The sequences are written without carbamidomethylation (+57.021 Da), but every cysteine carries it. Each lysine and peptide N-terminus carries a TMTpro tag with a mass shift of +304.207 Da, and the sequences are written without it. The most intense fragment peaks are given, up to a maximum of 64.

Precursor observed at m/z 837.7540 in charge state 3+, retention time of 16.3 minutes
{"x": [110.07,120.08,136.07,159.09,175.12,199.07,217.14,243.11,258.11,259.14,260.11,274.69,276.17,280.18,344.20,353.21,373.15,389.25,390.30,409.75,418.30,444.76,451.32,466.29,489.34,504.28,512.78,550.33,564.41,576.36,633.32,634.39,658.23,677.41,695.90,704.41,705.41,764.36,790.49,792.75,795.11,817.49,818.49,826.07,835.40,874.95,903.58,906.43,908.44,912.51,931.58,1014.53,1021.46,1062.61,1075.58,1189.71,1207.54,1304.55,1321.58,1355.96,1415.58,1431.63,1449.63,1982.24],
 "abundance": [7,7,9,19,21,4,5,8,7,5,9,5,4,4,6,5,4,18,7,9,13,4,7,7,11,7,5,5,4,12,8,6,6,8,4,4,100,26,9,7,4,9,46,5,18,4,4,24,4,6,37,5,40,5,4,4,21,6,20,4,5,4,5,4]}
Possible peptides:
1) LASEILMQNWDAAMEDLTR - 99%
Modifications: only the fixed ones
Monoisotopic mass: 2510.2470 Da
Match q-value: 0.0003
Source protein: Eukaryotic translation initiation factor 3 subunit E (EIF3E, P60228)
Organism: Homo sapiens
Precursor neutral mass: 2510.240 Da
Order not fixed by the main ion series: none
Fragment matches:
- b4, 705.41
- b5, 818.49
- y9, 1021.46
- b6, 931.58
- y6, 764.36
- y8, 906.43
- y10, 1207.54
- y1, 175.12
- y11, 1321.58
- imm. W, 159.09
- y7, 835.40
- y3, 389.25
- b1, 418.30
- b3, 576.36
- b2, 489.34
- a5, 790.49
- internal MQ, 260.11
- y5, 633.32
- a4, 677.41
- internal QN, 243.11
- internal DAA, 258.11
- y4, 504.28
- a1, 390.30
- y11-NH3, 1304.55
- b7, 1062.61
- y2-NH3, 259.14
- y12, 1449.63
- a6, 903.58
- y12-H2O, 1431.63
- internal WDA, 373.15
- y2, 276.17

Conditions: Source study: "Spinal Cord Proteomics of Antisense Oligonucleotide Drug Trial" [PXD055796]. Organism(s): Homo sapiens. Digestion protease: trypsin. These are HCD spectra acquired on Orbitrap Astral.